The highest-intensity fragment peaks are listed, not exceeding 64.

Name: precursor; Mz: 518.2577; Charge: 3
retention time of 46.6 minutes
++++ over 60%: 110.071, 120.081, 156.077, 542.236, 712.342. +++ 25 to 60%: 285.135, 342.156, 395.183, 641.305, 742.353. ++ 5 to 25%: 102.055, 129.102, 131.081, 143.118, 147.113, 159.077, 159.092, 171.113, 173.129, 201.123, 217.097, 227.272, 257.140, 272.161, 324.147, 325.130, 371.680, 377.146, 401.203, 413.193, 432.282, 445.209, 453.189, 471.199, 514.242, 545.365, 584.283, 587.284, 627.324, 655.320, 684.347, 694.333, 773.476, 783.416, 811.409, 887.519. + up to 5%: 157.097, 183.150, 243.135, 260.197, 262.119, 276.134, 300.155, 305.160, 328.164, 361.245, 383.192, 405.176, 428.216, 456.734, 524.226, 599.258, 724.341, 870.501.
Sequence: HFQELGVTGLEWH - secure
Modifications: none | Error: +2.7 ppm | Bond coverage: 11 of 12 | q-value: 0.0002 | Precursor neutral mass: 1551.751 Da | Order not shown by the fragments: H1-F2
Assigned peaks:
ion	m/z
y1	156.077
y2	342.156
y3	471.199
y4	584.283
y5	641.305
y6	742.353
y6(2+)	371.680
b2	285.135
b3	413.193
b4	542.236
b5	655.320
b5(2+)	328.164
b6	712.342
b7	811.409
b8(2+)	456.734
y2-H2O	324.147
y3-H2O	453.189
y6-H2O	724.341
b3-H2O	395.183
b4-H2O	524.226
b6-H2O	694.333
a2	257.140
a4	514.242
a5	627.324
a6	684.347
a7	783.416
internal-GV-CO	129.102
internal-TG-CO	131.081
internal-LG-CO	143.118
internal-GV	157.097
internal-TG	159.077
internal-LG	171.113
internal-VT-CO	173.129
internal-VT	201.123
internal-EL	243.135
internal-TGL	272.161
internal-FQ	276.134
internal-ELG	300.155
internal-TGLE	401.203
internal-FQE	405.176
internal-QELG	428.216
E immonium	102.055
H immonium	110.071
F immonium	120.081
W immonium	159.092

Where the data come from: Cleavage enzyme: trypsin. Peptide fragmentation: HCD.